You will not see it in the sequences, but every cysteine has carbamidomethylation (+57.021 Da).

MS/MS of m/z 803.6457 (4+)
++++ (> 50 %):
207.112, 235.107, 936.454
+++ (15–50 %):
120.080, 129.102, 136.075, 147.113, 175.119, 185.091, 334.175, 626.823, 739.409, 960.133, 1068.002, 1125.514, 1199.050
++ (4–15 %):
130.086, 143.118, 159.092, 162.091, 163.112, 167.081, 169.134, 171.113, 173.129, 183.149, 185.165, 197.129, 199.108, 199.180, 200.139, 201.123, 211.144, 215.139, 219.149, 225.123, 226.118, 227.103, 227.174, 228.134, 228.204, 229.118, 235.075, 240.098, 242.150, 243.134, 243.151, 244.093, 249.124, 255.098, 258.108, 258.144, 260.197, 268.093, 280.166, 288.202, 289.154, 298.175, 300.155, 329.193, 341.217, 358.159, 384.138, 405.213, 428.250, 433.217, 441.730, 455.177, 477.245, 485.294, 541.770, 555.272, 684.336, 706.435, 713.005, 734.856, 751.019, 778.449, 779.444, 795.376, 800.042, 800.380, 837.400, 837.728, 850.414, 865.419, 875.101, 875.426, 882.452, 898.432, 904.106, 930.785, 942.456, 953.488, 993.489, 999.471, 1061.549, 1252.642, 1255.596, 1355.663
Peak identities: y1 = 175.119; y3 = 329.193; y4 = 485.294; y4 2+ = 243.151; y9 = 882.452; y9 2+ = 441.730; y10 = 953.488; y10 2+ = 477.245; y11 2+ = 541.770; y13 = 1252.642; y13 2+ = 626.823; y14 2+ = 684.336; y15 2+ = 734.856; y16 2+ = 800.380; y19 2+ = 942.456; y20 2+ = 999.471; y21 2+ = 1068.002; y22 2+ = 1125.514; y23 2+ = 1199.050; y24 2+ = 1255.596; y24 3+ = 837.400; y25 3+ = 875.101; y26 2+ = 1355.663; y26 3+ = 904.106; y27 3+ = 936.454; y28 3+ = 960.133; b2 = 235.107; b3 = 334.175; b4 = 405.213; y9-NH3 = 865.419; y9-NH3 2+ = 433.217; a2 = 207.112; VA-CO internal = 143.118; PS-H2O internal = 167.081; VA internal = 171.113; SI-CO internal = 173.129; PS internal = 185.091; IL-CO internal = 199.180; SI internal = 201.123; LE-CO internal = 215.139; LE-H2O internal = 225.123; APG internal = 226.118; IL internal = 227.174; LE internal = 243.134; AGD internal = 244.093; PSI-H2O internal = 280.166; PSI internal = 298.175; GLE internal = 300.155; imm. F = 120.080; y24 3+ isotope = 837.728
Candidate: SFVAPSILFDHNNAVMTDGLEAPGAGDRPGR 99%
Modified residues: none; Calculated mass: 3210.5516 Da; Precursor error: +0.6 ppm; Bonds covered: 21 of 30; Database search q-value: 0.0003; Protein match: Ribosomal protein S6 kinase alpha-4 (RPS6KA4, O75676); Location: 360-390; Neutral mass: 3210.554 Da; Order taken from the database: S1-F2, N13-V15, G19-L20, P23-D27, P29-G30

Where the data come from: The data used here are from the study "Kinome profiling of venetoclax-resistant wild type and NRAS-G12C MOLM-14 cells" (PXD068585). Sample organism: Homo sapiens. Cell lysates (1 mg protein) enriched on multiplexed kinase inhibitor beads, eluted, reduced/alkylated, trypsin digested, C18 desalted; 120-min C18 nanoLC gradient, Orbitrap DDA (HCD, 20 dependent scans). The sample: strain: MOLM-14; material: cells; genotype: NRAS G12C; extract: multiplexed kinase inhibitor bead enrichment. Digestion enzyme: trypsin. Fragmentation by HCD; spectra measured on Q Exactive HF.